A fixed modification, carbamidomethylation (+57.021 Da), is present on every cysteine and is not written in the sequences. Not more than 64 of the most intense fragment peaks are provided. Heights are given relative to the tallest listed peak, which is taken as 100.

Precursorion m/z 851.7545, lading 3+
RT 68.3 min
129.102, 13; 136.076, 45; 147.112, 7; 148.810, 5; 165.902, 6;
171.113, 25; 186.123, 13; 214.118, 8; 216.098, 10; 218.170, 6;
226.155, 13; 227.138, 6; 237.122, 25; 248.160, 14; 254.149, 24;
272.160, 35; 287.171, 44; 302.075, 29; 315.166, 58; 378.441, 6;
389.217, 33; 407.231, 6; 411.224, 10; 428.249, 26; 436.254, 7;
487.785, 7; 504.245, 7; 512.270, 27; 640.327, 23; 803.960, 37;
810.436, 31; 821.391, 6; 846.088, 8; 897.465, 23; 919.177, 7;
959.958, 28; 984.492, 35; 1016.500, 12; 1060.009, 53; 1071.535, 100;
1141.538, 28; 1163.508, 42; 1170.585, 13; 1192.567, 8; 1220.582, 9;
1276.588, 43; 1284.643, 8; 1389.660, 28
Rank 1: LGTYSLNYNDKNVSSSGIQTYTK
P(correct): 99%
Modifications: none
Calculated monoisotopic mass: 2552.2395 Da
Precursor mass error: +0.9 ppm
Bonds covered: 17 of 22
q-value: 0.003
Taxon: Liquorilactobacillus hordei
Neutral mass: 2552.242 Da
Peptide ends: one end was not made by the enzyme
Ions assigned: 129.102 -> y1-H2O; 136.076 -> Imm-Y; 147.112 -> y1; 171.113 -> b2; 186.123 -> int(NV-CO); 214.118 -> int(NV); 248.160 -> y2; 254.149 -> b3-H2O; 272.160 -> b3; 315.166 -> int(SLN); 411.224 -> y3; 504.245 -> b5-H2O; 512.270 -> y4; 640.327 -> y5; 810.436 -> y7; 846.088 -> prec-NH3^3; 897.465 -> y8; 959.958 -> y17^2; 984.492 -> y9; 1016.500 -> y18^2; 1060.009 -> y19^2; 1071.535 -> y10; 1170.585 -> y11; 1220.582 -> y22^2; 1284.643 -> y12

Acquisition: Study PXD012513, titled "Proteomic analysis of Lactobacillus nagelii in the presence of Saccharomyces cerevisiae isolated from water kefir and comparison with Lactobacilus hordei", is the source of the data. Experimental condition: organism: Liquorilactobacillus hordei; strain: TMW 1.1822; material: whole culture cells; treatment: none (single culture); time: 10 hour; medium: water kefir medium. The proteins underwent trypsin digestion. Fragmentation: HCD; instrument: Q Exactive HF.